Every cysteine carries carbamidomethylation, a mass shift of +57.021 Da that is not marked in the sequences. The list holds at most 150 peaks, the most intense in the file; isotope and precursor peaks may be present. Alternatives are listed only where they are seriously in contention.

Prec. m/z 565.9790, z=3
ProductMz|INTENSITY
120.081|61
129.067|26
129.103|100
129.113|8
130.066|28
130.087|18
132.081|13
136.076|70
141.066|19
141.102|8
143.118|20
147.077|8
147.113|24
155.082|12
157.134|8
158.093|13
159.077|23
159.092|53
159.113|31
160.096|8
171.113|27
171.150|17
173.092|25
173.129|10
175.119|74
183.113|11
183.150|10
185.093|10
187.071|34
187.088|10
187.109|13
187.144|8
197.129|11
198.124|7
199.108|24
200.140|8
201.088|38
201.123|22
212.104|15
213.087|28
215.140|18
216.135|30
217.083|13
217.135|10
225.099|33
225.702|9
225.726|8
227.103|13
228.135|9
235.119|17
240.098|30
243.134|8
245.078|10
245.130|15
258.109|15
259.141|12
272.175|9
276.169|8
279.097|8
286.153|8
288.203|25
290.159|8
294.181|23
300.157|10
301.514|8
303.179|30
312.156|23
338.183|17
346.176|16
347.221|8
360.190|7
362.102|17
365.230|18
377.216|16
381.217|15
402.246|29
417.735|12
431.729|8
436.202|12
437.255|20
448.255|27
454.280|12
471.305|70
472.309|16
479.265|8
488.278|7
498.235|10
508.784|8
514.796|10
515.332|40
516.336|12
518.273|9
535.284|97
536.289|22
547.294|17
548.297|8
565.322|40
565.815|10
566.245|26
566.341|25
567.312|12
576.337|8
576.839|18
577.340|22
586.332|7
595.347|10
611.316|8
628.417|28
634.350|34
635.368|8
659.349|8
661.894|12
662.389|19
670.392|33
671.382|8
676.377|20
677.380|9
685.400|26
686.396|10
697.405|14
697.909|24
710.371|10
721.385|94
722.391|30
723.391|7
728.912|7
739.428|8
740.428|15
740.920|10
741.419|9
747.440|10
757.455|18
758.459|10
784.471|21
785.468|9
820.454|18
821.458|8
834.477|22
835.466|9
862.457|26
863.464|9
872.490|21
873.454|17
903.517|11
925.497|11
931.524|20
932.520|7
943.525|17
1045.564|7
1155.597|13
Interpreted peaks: 175.119 (y1 +R), 276.169 (y2 +T), 377.216 (y3 +T), 448.255 (y4 +A), 535.284 (y5 +S), 634.350 (y6 +V), 721.385 (y7 +S), 834.477 (y8 +L), 417.735 (y8++), 365.230 (b3 +KVH), 676.377 (b6 +PDV), 862.457 (b7 +W), 431.729 (b7++), 488.278 (b8++ +L), 158.093 (y1-NH3), 259.141 (y2-NH3), 360.190 (y3-NH3), 347.221 (b3-H2O), 659.349 (b6-NH3), 479.265 (b8-H2O++), 1045.564 (b9-NH3), 312.156 (int(PDV)), 498.235 (int(PDVW)), 611.316 (int(PDVWL)), 129.113 (immonium R), 159.092 (immonium W), 160.096 (immonium W M+1), 536.289 (y5 M+1), 677.380 (b6 M+1), 722.391 (y7 M+1), 723.391 (y7 M+2), 863.464 (b7 M+1)
Best hit: KVHPDVWLSVSATTR
Est. probability: 0.99
Alternative assignments: -
Mods: none
Elemental formula: C76H122N22O22
Calculated mass: 1694.9104 Da
Precursor error: +2.8 ppm
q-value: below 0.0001
Taxon: Streptomyces peucetius
Observed mass: 1694.915 Da
Order not fixed by the main ion series: K1-H3, P4-V6

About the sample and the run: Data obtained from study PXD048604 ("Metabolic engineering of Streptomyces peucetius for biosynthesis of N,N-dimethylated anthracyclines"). This sample is of Streptomyces peucetius subsp. caesius origin. Proteolysis was carried out with trypsin. Precursors were fragmented using HCD; instrument: Q Exactive HF.